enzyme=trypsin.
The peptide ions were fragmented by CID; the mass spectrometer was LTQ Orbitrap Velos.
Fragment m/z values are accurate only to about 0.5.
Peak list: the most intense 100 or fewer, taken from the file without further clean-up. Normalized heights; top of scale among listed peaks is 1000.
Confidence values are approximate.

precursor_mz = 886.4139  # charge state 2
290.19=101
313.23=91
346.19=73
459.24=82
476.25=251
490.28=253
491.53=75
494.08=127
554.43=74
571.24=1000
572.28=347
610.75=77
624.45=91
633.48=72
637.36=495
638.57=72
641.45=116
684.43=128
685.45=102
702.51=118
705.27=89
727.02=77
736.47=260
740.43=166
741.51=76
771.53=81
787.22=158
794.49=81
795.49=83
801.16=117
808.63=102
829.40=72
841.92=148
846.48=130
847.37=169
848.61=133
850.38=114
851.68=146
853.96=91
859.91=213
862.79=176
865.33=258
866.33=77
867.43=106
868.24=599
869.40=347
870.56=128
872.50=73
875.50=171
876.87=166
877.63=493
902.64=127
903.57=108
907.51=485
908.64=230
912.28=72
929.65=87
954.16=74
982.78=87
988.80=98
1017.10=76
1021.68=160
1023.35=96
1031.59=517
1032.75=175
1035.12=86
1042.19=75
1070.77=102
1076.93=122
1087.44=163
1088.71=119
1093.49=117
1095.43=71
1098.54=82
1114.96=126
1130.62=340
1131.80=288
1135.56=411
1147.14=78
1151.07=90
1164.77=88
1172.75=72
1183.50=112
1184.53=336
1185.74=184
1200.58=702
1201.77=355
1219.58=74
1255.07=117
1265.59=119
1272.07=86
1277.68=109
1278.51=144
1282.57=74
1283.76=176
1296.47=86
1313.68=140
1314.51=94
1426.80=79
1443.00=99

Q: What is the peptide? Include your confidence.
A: DVMLENYGNVFSLDR, 0.99

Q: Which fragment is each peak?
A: 290.19 = y2, 490.28 = y4, 637.36 = y5, 736.47 = y6, 850.38 = y7, 907.51 = y8, 1184.53 = y10, 1313.68 = y11, 1426.80 = y12, 829.40 = y14 2+, 346.19 = b3, 459.24 = b4, 865.33 = b7, 1135.56 = b10, 1282.57 = b11, 684.43 = b6-H2O, 847.37 = b7-H2O, 1265.59 = b11-NH3, 877.63 = p-H2O 2+, 866.33 = b7 isotope, 908.64 = y8 isotope, 1314.51 = y11 isotope

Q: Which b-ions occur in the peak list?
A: b3, b4, b7, b10 and b11.